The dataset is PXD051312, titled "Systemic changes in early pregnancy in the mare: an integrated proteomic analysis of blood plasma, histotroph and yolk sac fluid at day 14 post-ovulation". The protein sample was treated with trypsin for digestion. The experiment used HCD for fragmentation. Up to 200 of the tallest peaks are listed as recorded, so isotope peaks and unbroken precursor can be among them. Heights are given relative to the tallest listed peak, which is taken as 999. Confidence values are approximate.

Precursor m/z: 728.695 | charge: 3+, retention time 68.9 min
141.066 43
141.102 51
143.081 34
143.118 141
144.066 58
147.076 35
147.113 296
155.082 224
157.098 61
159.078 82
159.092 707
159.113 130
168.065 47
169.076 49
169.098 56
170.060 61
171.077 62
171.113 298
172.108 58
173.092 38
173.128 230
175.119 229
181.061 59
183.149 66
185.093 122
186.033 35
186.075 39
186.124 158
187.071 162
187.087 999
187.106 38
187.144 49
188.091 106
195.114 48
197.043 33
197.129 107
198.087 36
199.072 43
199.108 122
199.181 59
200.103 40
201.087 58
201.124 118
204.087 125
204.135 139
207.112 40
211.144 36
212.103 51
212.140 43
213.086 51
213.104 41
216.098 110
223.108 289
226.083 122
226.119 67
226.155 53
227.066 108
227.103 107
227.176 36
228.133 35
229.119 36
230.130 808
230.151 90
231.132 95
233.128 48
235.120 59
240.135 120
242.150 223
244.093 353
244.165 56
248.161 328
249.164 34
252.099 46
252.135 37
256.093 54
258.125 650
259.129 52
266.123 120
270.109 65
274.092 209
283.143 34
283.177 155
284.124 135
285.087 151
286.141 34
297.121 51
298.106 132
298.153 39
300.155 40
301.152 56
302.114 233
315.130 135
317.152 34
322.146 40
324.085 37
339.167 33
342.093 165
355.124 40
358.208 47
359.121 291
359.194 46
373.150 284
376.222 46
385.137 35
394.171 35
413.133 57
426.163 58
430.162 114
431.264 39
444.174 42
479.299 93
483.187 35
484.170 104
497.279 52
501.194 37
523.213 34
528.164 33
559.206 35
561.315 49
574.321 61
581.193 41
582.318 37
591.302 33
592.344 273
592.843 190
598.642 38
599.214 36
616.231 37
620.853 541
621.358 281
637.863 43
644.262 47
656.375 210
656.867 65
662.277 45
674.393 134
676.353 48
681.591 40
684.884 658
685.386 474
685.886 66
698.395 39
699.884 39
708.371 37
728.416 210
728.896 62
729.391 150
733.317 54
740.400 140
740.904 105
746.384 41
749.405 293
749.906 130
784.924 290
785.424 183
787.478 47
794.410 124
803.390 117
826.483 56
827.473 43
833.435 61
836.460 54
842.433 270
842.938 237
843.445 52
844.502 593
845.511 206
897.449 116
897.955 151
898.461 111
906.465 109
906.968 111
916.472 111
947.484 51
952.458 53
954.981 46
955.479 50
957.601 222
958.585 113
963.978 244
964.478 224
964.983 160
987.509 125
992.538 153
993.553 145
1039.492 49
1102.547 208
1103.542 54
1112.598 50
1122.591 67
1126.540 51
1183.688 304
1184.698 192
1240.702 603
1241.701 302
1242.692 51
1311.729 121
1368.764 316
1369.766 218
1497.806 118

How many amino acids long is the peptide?
21 residues.

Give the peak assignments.
y1 = 147.113 | y2 = 248.161 | y3 = 376.222 | y6 = 674.393 | y7 = 787.478 | y8 = 844.502 | y9++ = 479.299 | y11 = 1183.688 | y11++ = 592.344 | y12 = 1240.702 | y12++ = 620.853 | y13 = 1311.729 | y13++ = 656.375 | y14 = 1368.764 | y14++ = 684.884 | y15 = 1497.806 | y15++ = 749.405 | y16++ = 784.924 | y17++ = 842.433 | y18++ = 906.465 | y19++ = 963.978 | b2 = 258.125 | b3 = 373.150 | b5 = 616.231 | y2-H2O = 230.151 | y3-H2O = 358.208 | y3-NH3 = 359.194 | y8-H2O = 826.483 | y8-NH3 = 827.473 | y15-H2O++ = 740.400 | y17-H2O++ = 833.435 | y18-H2O++ = 897.449 | y18-NH3++ = 897.955 | y19-H2O++ = 954.981 | b5-NH3 = 599.214 | a2 = 230.130 | int AA = 143.081 | int GP = 155.082 | int DA-CO = 159.078 | int AQ-CO = 172.108 | int AE-CO = 173.092 | int DA = 187.071 | int PE-CO = 199.108 | int AQ = 200.103 | int AE = 201.087 | int DQ-CO = 216.098 | int AGP = 226.119 | int PE = 227.103 | int DQ = 244.093 | int GAGP = 283.143 | int GPE = 284.124 | int ELG = 300.155 | int AQT = 301.152 | int WD = 302.114 | int QDA = 315.130 | int DQD = 359.121 | int QDAE = 444.174 | imm W = 159.092 | a2 M+1 = 231.132 | y2 M+1 = 249.164 | b2 M+1 = 259.129 | y11++ M+1 = 592.843 | y12++ M+1 = 621.358 | y14++ M+1 = 685.386 | y14++ M+2 = 685.886 | y15-H2O++ M+1 = 740.904 | y15++ M+1 = 749.906 | y16++ M+1 = 785.424 | y17++ M+1 = 842.938 | y17++ M+2 = 843.445 | y8 M+1 = 845.511 | y18-NH3++ M+1 = 898.461 | y18++ M+1 = 906.968 | y19-H2O++ M+1 = 955.479 | y19++ M+1 = 964.478 | y19++ M+2 = 964.983 | y11 M+1 = 1184.698 | y12 M+1 = 1241.701 | y14 M+1 = 1369.766

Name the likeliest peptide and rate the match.
  AWDQDAEGAGPELGLRAAQTK	99%
Probably mixed in: VAAIDALNDGELQK/2 at m/z 728.89, with b2 = 171.113 | b3 = 242.150 | y5 = 574.321 | y7 = 803.390 | y8 = 916.472 | y9 = 987.509